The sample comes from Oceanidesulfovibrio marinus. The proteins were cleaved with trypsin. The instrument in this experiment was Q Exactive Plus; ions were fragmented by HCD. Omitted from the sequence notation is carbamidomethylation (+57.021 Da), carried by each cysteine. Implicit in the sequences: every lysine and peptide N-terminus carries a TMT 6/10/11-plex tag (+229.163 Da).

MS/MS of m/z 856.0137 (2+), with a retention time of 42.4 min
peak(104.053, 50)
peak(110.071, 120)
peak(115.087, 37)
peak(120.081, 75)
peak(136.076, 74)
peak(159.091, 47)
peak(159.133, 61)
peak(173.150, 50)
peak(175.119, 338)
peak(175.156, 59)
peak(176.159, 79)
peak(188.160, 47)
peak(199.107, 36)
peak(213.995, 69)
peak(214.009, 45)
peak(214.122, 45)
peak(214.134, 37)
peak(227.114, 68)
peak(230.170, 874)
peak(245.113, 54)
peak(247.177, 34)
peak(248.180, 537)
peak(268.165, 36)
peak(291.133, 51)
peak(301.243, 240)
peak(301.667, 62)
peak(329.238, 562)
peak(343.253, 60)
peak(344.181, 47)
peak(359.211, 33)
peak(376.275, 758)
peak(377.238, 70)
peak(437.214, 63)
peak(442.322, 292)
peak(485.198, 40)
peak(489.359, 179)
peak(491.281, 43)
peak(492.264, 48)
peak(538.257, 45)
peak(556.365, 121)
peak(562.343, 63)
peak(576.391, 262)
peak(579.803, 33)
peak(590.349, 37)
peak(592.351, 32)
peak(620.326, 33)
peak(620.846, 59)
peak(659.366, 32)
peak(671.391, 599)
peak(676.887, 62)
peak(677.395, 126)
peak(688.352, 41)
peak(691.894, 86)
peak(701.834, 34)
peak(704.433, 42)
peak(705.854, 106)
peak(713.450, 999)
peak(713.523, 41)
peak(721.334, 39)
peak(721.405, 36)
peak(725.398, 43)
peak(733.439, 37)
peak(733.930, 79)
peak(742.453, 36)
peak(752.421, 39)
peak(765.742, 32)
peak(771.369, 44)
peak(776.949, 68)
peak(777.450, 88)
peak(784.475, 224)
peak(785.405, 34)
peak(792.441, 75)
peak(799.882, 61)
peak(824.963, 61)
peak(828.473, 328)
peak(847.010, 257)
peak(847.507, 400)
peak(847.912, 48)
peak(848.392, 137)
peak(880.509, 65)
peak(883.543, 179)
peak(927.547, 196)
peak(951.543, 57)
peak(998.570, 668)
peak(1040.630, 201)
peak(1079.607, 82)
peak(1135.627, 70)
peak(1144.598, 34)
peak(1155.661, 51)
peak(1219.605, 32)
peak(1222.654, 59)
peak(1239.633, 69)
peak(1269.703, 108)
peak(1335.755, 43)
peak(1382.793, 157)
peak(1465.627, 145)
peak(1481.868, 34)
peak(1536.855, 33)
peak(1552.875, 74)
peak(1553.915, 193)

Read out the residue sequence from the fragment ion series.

The precursor is at m/z 856.0137, its charge is 2+, and its neutral mass is 1710.013 Da.

Starting from water plus a proton (19.018), the y series reads from the C-terminus:
y1 376.275: +357.257 = K(+229.16)
y2 489.359: +113.084 = L/I
y3 576.391: +87.032 = S
y4 713.450: +137.059 = H
y5 828.473: +115.023 = D
y6 927.547: +99.074 = V
y7 1040.630: +113.083 = L/I
y8 1155.661: +115.031 = D
y9 1269.703: +114.042 = N
y10 1382.793: +113.090 = L/I
From the final y ion to the full peptide (MH+): 328.23 = V with the terminal +229.16

b series (read from the N-terminus; start 1.007, a proton):
b1 329.238: +328.231 = V with the terminal +229.16
b2 442.322: +113.084 = L/I
b3 556.365: +114.043 = N
b4 671.391: +115.026 = D
b5 784.475: +113.084 = L/I
b6 883.543: +99.068 = V
b7 998.570: +115.027 = D
b8 1135.627: +137.057 = H
b9 1222.654: +87.027 = S
b10 1335.755: +113.101 = L/I
Difference between MH+ less water and the last b ion: 357.25 = K(+229.16)

The peptide assignment is VLNDIVDHSLK, for which the calculated mass is 1710.008 Da. These steps cannot tell L from I.

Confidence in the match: near certain, 99%
Explained peaks: 376.275 is y1; 489.359 is y2; 576.391 is y3; 713.450 is y4; 828.473 is y5; 927.547 is y6; 1040.630 is y7; 1155.661 is y8; 1269.703 is y9; 1382.793 is y10; 691.894 is y10^2+; 329.238 is b1; 442.322 is b2; 556.365 is b3; 671.391 is b4; 784.475 is b5; 883.543 is b6; 998.570 is b7; 1135.627 is b8; 1222.654 is b9; 1335.755 is b10; 659.366 is b10-18^2+; 301.243 is a1; 847.010 is p-18^2+; 110.071 is immonium H; 230.170 is cleaved tag; 847.507 is p-18^2+ isotope